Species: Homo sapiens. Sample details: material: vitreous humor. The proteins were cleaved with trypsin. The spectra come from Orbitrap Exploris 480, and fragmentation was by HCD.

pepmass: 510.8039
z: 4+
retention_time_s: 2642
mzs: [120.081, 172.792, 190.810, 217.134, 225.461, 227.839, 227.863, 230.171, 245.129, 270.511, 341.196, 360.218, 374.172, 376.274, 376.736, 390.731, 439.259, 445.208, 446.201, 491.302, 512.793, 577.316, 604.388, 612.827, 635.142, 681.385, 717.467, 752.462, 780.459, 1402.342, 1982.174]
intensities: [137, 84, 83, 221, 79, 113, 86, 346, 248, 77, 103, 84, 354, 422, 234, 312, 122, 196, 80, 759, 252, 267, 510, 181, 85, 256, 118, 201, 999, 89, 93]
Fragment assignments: 376.274 (y(1) +K[TMT6plex]) | 491.302 (y(2) +D) | 604.388 (y(3) +L) | 717.467 (y(4) +I) | 681.385 (b(5)) | 341.196 (b(5)++) | 780.459 (b(6) +V) | 390.731 (b(6)++) | 439.259 (b(7)++ +P) | 512.793 (b(8)++ +F) | 577.316 (b(9)++ +E) | 612.827 (b(10)++ +A) | 752.462 (a(6)) | 217.134 (int. PF-CO) | 245.129 (int. PF) | 374.172 (int. PFE) | 445.208 (int. PFEA) | 120.081 (imm. F) | 230.171 (cleaved tag)
Putative peptide: [TMT6plex]-LHGSGVPFEAVILDK[TMT6plex] (99%)
PTMs: a TMT 6/10/11-plex tag on the N-terminus and a TMT 6/10/11-plex tag on K15; Formula: C89[13C]8H156N20[15N]2O25; Mass error: +2.1 ppm; Explained intensity: 83%; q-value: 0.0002; Precursor neutral mass: 2039.186 Da; Order taken from the database: L1-G5